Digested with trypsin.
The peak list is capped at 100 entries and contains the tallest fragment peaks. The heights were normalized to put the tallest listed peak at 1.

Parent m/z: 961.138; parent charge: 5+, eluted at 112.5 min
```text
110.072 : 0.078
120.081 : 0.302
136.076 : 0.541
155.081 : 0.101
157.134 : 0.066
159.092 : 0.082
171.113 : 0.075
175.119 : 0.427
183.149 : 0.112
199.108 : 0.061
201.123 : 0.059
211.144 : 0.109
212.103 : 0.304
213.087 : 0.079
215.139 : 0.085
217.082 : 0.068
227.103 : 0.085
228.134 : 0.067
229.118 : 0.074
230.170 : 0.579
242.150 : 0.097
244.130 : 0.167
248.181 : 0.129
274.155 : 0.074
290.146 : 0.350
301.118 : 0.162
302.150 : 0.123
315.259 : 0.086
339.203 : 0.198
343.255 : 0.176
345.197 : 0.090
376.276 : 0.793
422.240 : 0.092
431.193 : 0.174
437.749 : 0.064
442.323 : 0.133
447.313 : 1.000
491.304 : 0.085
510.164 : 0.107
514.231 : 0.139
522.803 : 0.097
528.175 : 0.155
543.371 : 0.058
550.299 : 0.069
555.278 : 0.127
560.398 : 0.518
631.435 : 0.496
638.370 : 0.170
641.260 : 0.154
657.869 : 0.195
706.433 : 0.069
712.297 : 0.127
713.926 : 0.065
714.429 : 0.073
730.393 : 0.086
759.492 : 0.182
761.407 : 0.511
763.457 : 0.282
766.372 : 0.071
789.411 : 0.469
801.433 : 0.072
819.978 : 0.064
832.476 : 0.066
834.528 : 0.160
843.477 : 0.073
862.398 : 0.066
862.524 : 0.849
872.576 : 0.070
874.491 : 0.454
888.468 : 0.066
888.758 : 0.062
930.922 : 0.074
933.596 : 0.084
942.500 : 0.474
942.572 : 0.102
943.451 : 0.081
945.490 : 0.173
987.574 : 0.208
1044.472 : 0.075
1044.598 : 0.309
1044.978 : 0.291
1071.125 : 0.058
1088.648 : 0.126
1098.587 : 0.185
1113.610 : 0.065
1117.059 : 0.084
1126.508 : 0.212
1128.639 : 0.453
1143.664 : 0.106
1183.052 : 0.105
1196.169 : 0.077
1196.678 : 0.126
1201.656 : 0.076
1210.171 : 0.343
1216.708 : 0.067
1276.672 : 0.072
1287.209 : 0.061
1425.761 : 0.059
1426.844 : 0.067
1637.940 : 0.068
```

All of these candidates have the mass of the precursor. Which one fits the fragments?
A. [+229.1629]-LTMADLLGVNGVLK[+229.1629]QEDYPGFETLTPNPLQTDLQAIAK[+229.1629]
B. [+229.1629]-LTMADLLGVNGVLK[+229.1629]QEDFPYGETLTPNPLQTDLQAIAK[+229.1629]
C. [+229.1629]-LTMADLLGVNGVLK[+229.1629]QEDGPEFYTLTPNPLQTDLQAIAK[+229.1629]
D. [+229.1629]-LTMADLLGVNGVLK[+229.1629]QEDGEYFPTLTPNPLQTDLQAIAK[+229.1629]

Result: A, [+229.1629]-LTMADLLGVNGVLK[+229.1629]QEDYPGFETLTPNPLQTDLQAIAK[+229.1629].

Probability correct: 99%
Ion assignments: 376.276 [y1], 447.313 [y2], 560.398 [y3], 631.435 [y4], 759.492 [y5], 872.576 [y6], 1088.648 [y8], 1216.708 [y9], 1426.844 [y11], 713.926 [y11++], 1637.940 [y13], 343.255 [b1], 761.407 [b5], 874.491 [b6], 987.574 [b7], 1044.598 [b8], 1143.664 [b9], 942.572 [b14++], 1071.125 [b16++], 1128.639 [b17++], 1210.171 [b18++], 1287.209 [b20++], 543.371 [y3-NH3], 1201.656 [b18-NH3++], 315.259 [a1], 155.081 [int PG], 171.113 [int LG], 183.149 [int PL-CO], 199.108 [int TP], 201.123 [int DL-CO], 211.144 [int PL], 212.103 [int PN], 215.139 [int TL], 217.082 [int TD], 229.118 [int DL], 242.150 [int LQ], 302.150 [int PGF], 339.203 [int PLQ], 422.240 [int PNPL], 431.193 [int MADL], 550.299 [int PNPLQ], 555.278 [int PLQTD], 730.393 [int K[+229.1629]QED], 120.081 [imm(F)], 136.076 [imm(Y)], 230.170 [tag ion], 714.429 [y11++ M+1]